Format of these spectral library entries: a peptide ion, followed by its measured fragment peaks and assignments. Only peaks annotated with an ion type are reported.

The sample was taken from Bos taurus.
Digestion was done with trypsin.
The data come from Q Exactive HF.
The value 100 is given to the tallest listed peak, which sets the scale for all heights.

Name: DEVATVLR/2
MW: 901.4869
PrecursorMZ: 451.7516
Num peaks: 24
72.081 82 immonium V
84.045 27 immonium E-H2O
86.097 40 immonium L/I
88.040 6 a1
102.055 16 immonium E
143.118 12 internal VA-CO
158.093 3 y1-NH3
171.113 10 internal VA
175.119 17 y1
183.113 3 internal TV-H2O
201.124 4 internal TV
217.082 67 a2
245.077 100 b2
254.151 3 internal VAT-H2O
271.176 7 y2-NH3
272.160 3 internal VAT
288.203 6 y2
320.710 5 y6-H2O++
344.146 10 b3
387.268 9 y3
488.320 32 y4
541.345 6 y5-H2O
559.356 71 y5
658.426 38 y6
ID confidence: 0.99

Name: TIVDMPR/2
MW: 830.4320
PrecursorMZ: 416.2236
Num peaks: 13
70.066 2 immonium P
72.081 9 immonium V
74.061 3 a1
86.097 16 immonium L/I
175.119 5 y1
187.144 100 a2
197.128 1 b2-H2O
215.139 20 b2
255.145 7 y2-NH3
272.171 4 y2
403.213 26 y3
518.240 13 y4
617.307 38 y5
ID confidence: 0.99

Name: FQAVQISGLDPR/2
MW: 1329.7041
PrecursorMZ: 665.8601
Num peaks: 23
101.071 3 immonium Q
120.081 30 immonium F
143.118 2 internal AV-CO
171.112 2 internal AV
175.119 5 y1
242.150 5 internal QI
248.139 2 a2
255.145 3 y2-NH3
259.107 7 b2-NH3
272.172 100 y2
276.134 30 b2
299.171 4 internal QAV
347.171 23 b3
418.243 4 a4
429.215 3 b4-NH3
446.238 4 b4
557.301 3 y5
574.292 3 b5
644.333 8 y6
757.420 9 y7
885.475 13 y8
984.544 6 y9
1055.579 12 y10
ID confidence: 0.99